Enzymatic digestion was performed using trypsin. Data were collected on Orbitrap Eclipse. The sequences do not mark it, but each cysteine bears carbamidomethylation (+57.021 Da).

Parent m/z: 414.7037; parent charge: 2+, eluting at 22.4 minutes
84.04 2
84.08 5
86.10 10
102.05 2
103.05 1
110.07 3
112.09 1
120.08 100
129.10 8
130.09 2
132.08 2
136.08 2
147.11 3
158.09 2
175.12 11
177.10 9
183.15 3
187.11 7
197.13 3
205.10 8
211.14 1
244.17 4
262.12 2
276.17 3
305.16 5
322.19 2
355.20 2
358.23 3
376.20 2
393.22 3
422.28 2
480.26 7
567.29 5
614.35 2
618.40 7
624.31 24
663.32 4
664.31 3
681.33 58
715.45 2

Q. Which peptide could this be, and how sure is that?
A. FGGSSAFR
Probability correct: 0.99

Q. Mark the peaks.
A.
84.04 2 n/a
84.08 5 n/a
86.10 10 n/a
102.05 2 n/a
103.05 1 n/a
110.07 3 n/a
112.09 1 immonium R-NH3
120.08 100 immonium F
129.10 8 n/a
130.09 2 n/a
132.08 2 n/a
136.08 2 n/a
147.11 3 n/a
158.09 2 y1-NH3
175.12 11 y1
177.10 9 a2
183.15 3 n/a
187.11 7 n/a
197.13 3 n/a
205.10 8 b2
211.14 1 n/a
244.17 4 n/a
262.12 2 b3
276.17 3 n/a
305.16 5 y2-NH3
322.19 2 y2
355.20 2 n/a
358.23 3 n/a
376.20 2 y3-NH3
393.22 3 y3
422.28 2 n/a
480.26 7 y4
567.29 5 y5
614.35 2 n/a
618.40 7 n/a
624.31 24 y6
663.32 4 y7-H2O
664.31 3 y7-NH3
681.33 58 y7
715.45 2 n/a

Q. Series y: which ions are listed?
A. y1, y2, y3, y4, y5, y6 and y7.

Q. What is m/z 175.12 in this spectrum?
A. At m/z 175.12 the ion is y1, which denotes the last residue (R), charge 1+.

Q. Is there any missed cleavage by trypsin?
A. The peptide contains none.

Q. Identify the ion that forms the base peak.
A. m/z 120.08 corresponds to immonium F, i.e. the immonium ion of phenylalanine.